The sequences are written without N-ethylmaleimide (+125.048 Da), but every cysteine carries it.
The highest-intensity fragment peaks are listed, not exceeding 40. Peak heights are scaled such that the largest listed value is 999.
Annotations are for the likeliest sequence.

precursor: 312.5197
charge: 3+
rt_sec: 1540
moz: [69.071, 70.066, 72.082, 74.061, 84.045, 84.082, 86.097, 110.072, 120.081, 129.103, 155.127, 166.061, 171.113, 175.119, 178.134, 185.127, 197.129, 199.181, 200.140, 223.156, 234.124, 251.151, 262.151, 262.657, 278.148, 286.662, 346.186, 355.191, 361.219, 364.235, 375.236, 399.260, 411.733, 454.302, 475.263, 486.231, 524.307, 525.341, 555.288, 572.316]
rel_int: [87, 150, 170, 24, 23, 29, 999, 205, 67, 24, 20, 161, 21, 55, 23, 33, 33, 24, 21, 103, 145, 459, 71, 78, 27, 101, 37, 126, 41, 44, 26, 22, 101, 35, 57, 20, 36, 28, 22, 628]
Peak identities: 175.119: y1, 262.151: y2, 361.219: y3, 475.263: y4, 572.316: y5, 286.662: y5++, 355.191: y6++, 411.733: y7++, 364.235: b3, 555.288: y5-NH3, 278.148: y5-NH3++, 346.186: y6-H2O++, 199.181: a2, 223.156: int(LH-CO), 251.151: int(LH), 70.066: imm P, 72.082: imm V, 86.097: imm L/I, 110.072: imm H
Matches:
#1 ILHPNVSR | secure
Chemical formula: C41H70N14O11
Calculated mass: 934.5348 Da
Precursor error: +2.6 ppm
Cleavages seen: 7 of 7
Taxon: Drosophila melanogaster
Residues the ladder does not order: none

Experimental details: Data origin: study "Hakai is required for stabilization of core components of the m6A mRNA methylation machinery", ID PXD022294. This one is from Drosophila melanogaster. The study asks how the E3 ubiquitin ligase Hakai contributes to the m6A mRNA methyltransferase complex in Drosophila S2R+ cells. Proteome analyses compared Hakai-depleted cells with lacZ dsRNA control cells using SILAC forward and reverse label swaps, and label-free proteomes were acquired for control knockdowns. Sample conditions: strain: S2R+; material: cells; silac mix: Hakai knockdown (heavy) vs lacZ control knockdown (light), forward. The proteins underwent trypsin digestion. Run on Q Exactive Plus, fragmented with HCD.